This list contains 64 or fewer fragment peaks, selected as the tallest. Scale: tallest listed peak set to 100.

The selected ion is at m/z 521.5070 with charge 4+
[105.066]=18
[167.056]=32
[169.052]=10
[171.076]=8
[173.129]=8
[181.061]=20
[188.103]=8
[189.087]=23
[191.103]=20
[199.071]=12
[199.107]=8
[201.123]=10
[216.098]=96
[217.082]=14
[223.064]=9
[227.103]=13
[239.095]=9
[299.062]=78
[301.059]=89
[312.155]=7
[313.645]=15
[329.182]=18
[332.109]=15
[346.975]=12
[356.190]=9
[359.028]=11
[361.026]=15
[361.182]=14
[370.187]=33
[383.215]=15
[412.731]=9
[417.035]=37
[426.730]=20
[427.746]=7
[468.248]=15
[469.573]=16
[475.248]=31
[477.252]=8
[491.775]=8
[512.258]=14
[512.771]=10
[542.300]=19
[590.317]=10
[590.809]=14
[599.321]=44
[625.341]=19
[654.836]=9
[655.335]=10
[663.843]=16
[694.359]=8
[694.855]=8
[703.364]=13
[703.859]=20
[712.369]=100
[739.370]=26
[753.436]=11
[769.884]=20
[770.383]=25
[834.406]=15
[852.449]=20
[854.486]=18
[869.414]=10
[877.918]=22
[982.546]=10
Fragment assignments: 173.129 = int IS-CO, 188.103 = a2, 189.087 = int SE-CO, 199.071 = b2-NH3, 199.107 = int PE-CO, 201.123 = int IS, 216.098 = b2, 217.082 = int SE, 227.103 = int PE, 312.155 = b3-NH3, 329.182 = b3, 332.109 = int SED, 383.215 = y3, 427.746 = y7^2, 475.248 = y12^3, 491.775 = y8^2, 512.258 = y4, 542.300 = y9^2, 590.317 = y10-H2O^2, 590.809 = y10-NH3^2, 599.321 = y10^2, 625.341 = y5, 654.836 = y11-H2O^2, 655.335 = y11-NH3^2, 663.843 = y11^2, 703.364 = y12-H2O^2, 703.859 = y12-NH3^2, 712.369 = y12^2, 753.436 = y6, 769.884 = y13^2, 770.383 = y13^2 13C, 834.406 = y14^2, 854.486 = y7, 869.414 = y15-NH3^2, 877.918 = y15^2, 982.546 = y8
Call: SQISEDPENTQTKLEHAR
Assignment confidence: 99%
Modified residues: none
Error: +0.5 ppm
Intensity explained: 55%
Species: Homo sapiens
Observed mass: 2081.999 Da

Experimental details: This sample is of Homo sapiens origin. Structural study of the dynactin complex combining cryo-EM with crosslinking mass spectrometry to build models of the shoulder and pointed end. Purified dynactin was crosslinked with BS3, digested, and crosslinked peptides were enriched by strong cation exchange and size exclusion chromatography fractionation before LC-MS/MS; crosslinks support subunit assignment. Purified dynactin crosslinked with BS3, acetone precipitated, reduced, alkylated, Lys-C/trypsin digested; crosslinks enriched by SCX or peptide SEC fractionation; nanoLC on 50 cm EASY-Spray column, Orbitrap Fusion Lumos data-dependent acquisition. Experimental condition: run type: fraction series; material: purified dynactin complex from brain; treatment: BS3 crosslinking; dose: 1.5 mM BS3; time: 2 hours crosslinking at 4 °C; extract: strong cation exchange crosslink enrichment; fraction: SCX fractions 20-21. The peptides come from proteins digested with trypsin. The instrument was Orbitrap Fusion Lumos.